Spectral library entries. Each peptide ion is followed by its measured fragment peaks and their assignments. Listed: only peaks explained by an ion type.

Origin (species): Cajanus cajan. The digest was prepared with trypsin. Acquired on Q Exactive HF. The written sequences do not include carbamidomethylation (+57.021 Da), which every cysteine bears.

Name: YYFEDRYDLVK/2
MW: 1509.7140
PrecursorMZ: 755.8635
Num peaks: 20
130.086 30 y1-NH3+
136.076 84 immonium Y
147.113 32 y1+
246.181 7 y2+
299.139 60 a2+
327.134 13 b2+
359.266 6 y3+
550.224 4 internal-DRYD
592.801 4 y9++
674.333 4 y10++
793.458 13 y6+
908.479 6 y7+
1037.528 4 y8+
1152.461 100 b8+
1166.579 5 y9-H2O+
1184.595 43 y9+
1265.545 41 b9+
1336.618 18 a10+
1347.654 5 y10+
1364.610 19 b10+
Probability correct: 99%

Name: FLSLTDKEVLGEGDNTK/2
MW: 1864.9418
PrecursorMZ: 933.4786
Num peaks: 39
130.086 19 y1-NH3+
147.113 22 y1+
173.129 31 internal-LS-CO
201.123 25 internal-LS
233.165 87 a2+
244.129 10 internal-DK
248.160 22 y2+
258.145 8 internal-KE
261.160 72 b2+
284.160 6 internal-SLT-H2O
302.171 10 internal-SLT
330.181 57 b3-H2O+
344.195 5 y3-H2O+
345.177 20 y3-NH3+
348.191 60 b3+
362.204 34 y3+
417.199 5 y8++
516.244 7 y5-H2O+
534.251 47 y5+
645.281 5 y6-H2O+
663.295 9 y6+
703.349 9 y13++
720.316 100 y7+
794.393 7 y15-H2O++
803.402 26 y15++
833.400 74 y8+
915.447 6 y9-NH3+
916.475 22 b8-H2O+
924.974 22 precursor-NH3++
1033.558 27 b9+
1043.500 25 y10-H2O+
1061.506 53 y10+
1146.643 10 b10+
1189.607 46 y11+
1304.626 32 y12+
1332.708 8 b12+
1405.682 50 y13+
1518.762 7 y14+
1605.790 24 y15+
Probability correct: 99%

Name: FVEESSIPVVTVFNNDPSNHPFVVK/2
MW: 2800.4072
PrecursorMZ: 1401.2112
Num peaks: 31
169.133 6 internal-PV-CO
197.129 6 internal-PV
201.123 4 internal-SI
219.149 21 a2+
229.119 6 internal-VE
241.083 5 internal-EE-H2O
247.144 21 b2+
259.093 17 internal-EE
296.197 14 internal-PVV
328.113 14 internal-EES-H2O
344.197 7 internal-PFV
346.124 7 internal-EES
358.161 7 internal-VEE
376.187 14 b3+
397.243 5 internal-SIPV
505.229 22 b4+
589.368 24 y5+
661.286 12 b6-H2O+
679.296 6 b6+
774.362 6 b7-H2O+
1006.543 7 y9-H2O+
1007.531 13 y9-NH3+
1024.557 100 y9+
1367.667 8 y12+
1514.736 27 y13+
1613.807 15 y14+
1697.818 5 y15-NH3+
1714.850 20 y15+
1813.914 7 y16+
1993.018 18 y18-NH3+
2010.039 72 y18+
Probability correct: 99%

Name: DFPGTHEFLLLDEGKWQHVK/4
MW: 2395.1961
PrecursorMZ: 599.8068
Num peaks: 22
130.087 11 y1-NH3+
147.113 23 y1+
159.091 8 immonium W
235.108 100 a2+
246.182 6 y2+
263.103 5 b2+
383.240 4 y3+
393.188 6 internal-PGTH
441.749 4 y7++
452.205 4 internal-WQH
497.267 4 y8-H2O++
506.274 13 y8++
522.233 4 internal-PGTHE
563.786 5 y9++
669.299 12 internal-PGTHEF
697.381 14 y5+
712.042 11 y18+++
871.471 4 y14++
882.493 7 y7+
1011.538 4 y8+
1126.562 17 y9+
1239.648 5 y10+
Probability correct: 99%

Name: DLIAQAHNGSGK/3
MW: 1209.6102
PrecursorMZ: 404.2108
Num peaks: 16
130.086 16 y1-NH3+
147.113 22 y1+
186.124 5 y2-H2O+
187.108 6 y2-NH3+
200.103 8 internal-AQ
201.123 100 a2+
204.134 7 y2+
229.118 16 b2+
291.165 7 y3+
390.691 17 y8-H2O++
391.182 5 y8-NH3++
435.215 16 y9++
462.232 21 y5+
599.290 23 y6+
670.326 37 y7+
869.424 6 y9+
Probability correct: 99%